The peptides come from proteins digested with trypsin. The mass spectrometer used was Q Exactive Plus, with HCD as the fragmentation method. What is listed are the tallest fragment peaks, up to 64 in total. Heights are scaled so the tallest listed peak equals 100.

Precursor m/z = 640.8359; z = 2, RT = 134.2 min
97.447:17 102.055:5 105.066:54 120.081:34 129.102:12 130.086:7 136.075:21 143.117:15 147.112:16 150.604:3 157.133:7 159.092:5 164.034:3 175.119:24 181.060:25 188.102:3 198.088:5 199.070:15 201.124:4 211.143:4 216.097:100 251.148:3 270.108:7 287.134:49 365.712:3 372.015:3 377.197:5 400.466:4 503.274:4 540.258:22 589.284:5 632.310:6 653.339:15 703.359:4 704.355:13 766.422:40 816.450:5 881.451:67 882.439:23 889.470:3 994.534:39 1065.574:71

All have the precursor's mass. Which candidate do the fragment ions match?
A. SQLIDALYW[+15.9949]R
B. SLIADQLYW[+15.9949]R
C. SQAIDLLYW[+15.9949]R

C fits best. b and y ions with a match: 6 for A, 5 for B and 10 for C.

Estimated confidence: good, 90%
Ions assigned:
216.10 b2
1065.57 y8
881.45 y6
287.13 b3
766.42 y5
994.53 y7
175.12 y1
540.26 y3
136.08 immonium Y
653.34 y4
199.07 b2-NH3
270.11 b3-NH3
159.09 immonium W
377.20 y2
198.09 b2-H2O
188.10 a2